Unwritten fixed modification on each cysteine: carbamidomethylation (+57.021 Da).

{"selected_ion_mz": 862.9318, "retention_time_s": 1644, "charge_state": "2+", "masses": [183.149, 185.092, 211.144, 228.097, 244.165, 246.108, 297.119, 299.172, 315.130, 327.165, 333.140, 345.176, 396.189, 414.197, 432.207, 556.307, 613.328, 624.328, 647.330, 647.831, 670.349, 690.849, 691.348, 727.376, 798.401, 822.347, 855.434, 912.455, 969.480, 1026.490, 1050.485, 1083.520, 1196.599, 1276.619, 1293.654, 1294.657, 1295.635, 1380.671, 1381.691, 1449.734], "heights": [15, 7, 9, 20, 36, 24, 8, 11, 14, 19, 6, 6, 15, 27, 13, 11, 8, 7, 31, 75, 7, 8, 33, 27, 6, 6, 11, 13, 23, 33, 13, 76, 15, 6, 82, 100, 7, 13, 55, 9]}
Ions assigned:
ion	m/z
y2	244.17
y6	556.31
y7	613.33
y8	670.35
y9	727.38
y10	798.40
y11	855.43
y12	912.46
y13	969.48
y14	1026.49
y15	1083.52
y16	1196.60
y17	1293.65
y17++	647.33
y18	1380.67
y18++	690.85
b3	246.11
b4	345.18
b5	432.21
y17-NH3	1276.62
b3-H2O	228.10
b4-H2O	327.17
b5-H2O	414.20
b7-H2O	624.33
int PL-CO	183.15
int SP	185.09
int PL	211.14
y17 13C	1294.66
Putative peptide: SGTVSPLGGGGGAGGGPSGAPK
Confidence: very high
Runners-up: -
PTMs: none
Monoisotopic mass: 1723.8489 Da
Precursor mass error: +0.1 ppm
Share of listed intensity explained: 72%
Bonds covered: 15 of 21
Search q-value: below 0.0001
Protein: Uncharacterized protein (SMACR_08064, A0A8S8ZLR4)
Protein's organism: Sordaria macrospora
Residues whose order the peaks leave open: S1-T3, P17-A20, P21-K22

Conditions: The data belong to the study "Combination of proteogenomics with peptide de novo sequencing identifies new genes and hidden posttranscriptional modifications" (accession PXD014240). Sampled organism(s): Sordaria macrospora. Proteins were subjected to digestion with trypsin.